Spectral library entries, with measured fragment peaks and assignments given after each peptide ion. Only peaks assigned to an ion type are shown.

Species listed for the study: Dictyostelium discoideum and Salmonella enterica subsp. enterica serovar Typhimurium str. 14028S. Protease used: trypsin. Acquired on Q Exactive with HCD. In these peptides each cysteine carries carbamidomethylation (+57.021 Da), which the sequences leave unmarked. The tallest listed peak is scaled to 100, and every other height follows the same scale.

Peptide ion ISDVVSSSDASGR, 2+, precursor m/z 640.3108
moz=171.148 | y=2 | assignment=internal-VV-CO
moz=173.128 | y=13 | assignment=a2
moz=175.119 | y=5 | assignment=y1
moz=183.112 | y=3 | assignment=b2-H2O
moz=187.107 | y=14 | assignment=internal-VS
moz=199.142 | y=1 | assignment=internal-VV
moz=201.123 | y=15 | assignment=b2
moz=203.066 | y=1 | assignment=internal-SD
moz=215.102 | y=2 | assignment=internal-DV
moz=232.140 | y=1 | assignment=y2
moz=274.138 | y=2 | assignment=internal-VSS
moz=298.138 | y=18 | assignment=b3-H2O
moz=302.134 | y=21 | assignment=internal-SDV
moz=316.150 | y=46 | assignment=b3
moz=319.171 | y=4 | assignment=y3
moz=373.208 | y=2 | assignment=internal-VVSS
moz=387.223 | y=26 | assignment=a4
moz=390.208 | y=18 | assignment=y4
moz=401.202 | y=16 | assignment=internal-SDVV
moz=415.217 | y=17 | assignment=b4
moz=486.294 | y=3 | assignment=a5
moz=505.234 | y=2 | assignment=y5
moz=514.285 | y=2 | assignment=b5
moz=592.267 | y=11 | assignment=y6
moz=679.299 | y=24 | assignment=y7
moz=748.314 | y=5 | assignment=y8-H2O
moz=766.330 | y=100 | assignment=y8
moz=847.384 | y=4 | assignment=y9-H2O
moz=865.398 | y=76 | assignment=y9
moz=964.465 | y=10 | assignment=y10
moz=1079.497 | y=20 | assignment=y11
moz=1166.517 | y=14 | assignment=y12
Chance of being right: 0.99

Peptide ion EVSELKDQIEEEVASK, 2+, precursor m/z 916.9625
moz=102.055 | y=18 | assignment=a1
moz=129.102 | y=57 | assignment=y1-H2O
moz=130.086 | y=10 | assignment=y1-NH3
moz=147.112 | y=45 | assignment=y1
moz=199.072 | y=27 | assignment=internal-SE-H2O
moz=201.123 | y=49 | assignment=a2
moz=211.108 | y=10 | assignment=b2-H2O
moz=216.135 | y=22 | assignment=y2-H2O
moz=217.081 | y=32 | assignment=internal-SE
moz=229.117 | y=31 | assignment=b2
moz=234.144 | y=90 | assignment=y2
moz=241.081 | y=5 | assignment=internal-EE-H2O
moz=242.185 | y=10 | assignment=internal-LK
moz=243.134 | y=5 | assignment=internal-EL
moz=259.092 | y=19 | assignment=internal-EE
moz=298.140 | y=24 | assignment=b3-H2O
moz=305.181 | y=87 | assignment=y3
moz=316.150 | y=10 | assignment=b3
moz=330.166 | y=18 | assignment=internal-SEL
moz=404.249 | y=36 | assignment=y4
moz=427.179 | y=35 | assignment=b4-H2O
moz=445.189 | y=38 | assignment=b4
moz=530.284 | y=9 | assignment=a5
moz=533.292 | y=26 | assignment=y5
moz=540.267 | y=9 | assignment=b5-H2O
moz=558.276 | y=9 | assignment=b5
moz=638.324 | y=24 | assignment=y11²⁺
moz=650.811 | y=7 | assignment=b11²⁺
moz=662.334 | y=9 | assignment=y6
moz=694.865 | y=25 | assignment=y12²⁺
moz=715.333 | y=17 | assignment=b12²⁺
moz=750.378 | y=9 | assignment=y13-H2O²⁺
moz=759.379 | y=10 | assignment=y13²⁺
moz=773.367 | y=7 | assignment=y7-H2O
moz=783.382 | y=8 | assignment=b7-H2O
moz=791.378 | y=44 | assignment=y7
moz=801.396 | y=19 | assignment=b7
moz=802.901 | y=73 | assignment=y14²⁺
moz=852.436 | y=6 | assignment=y15²⁺
moz=904.460 | y=21 | assignment=y8
moz=907.950 | y=100 | assignment=precursor-H2O²⁺
moz=911.437 | y=6 | assignment=b8-H2O
moz=929.453 | y=10 | assignment=b8
moz=1024.516 | y=7 | assignment=b9-H2O
moz=1032.507 | y=23 | assignment=y9
moz=1147.539 | y=87 | assignment=y10
moz=1153.575 | y=6 | assignment=b10-H2O
moz=1275.647 | y=57 | assignment=y11
moz=1300.626 | y=10 | assignment=b11
moz=1371.682 | y=5 | assignment=y12-NH3
moz=1388.724 | y=23 | assignment=y12
moz=1429.648 | y=16 | assignment=b12
moz=1528.733 | y=10 | assignment=b13
moz=1604.791 | y=8 | assignment=y14
Chance of being right: 0.99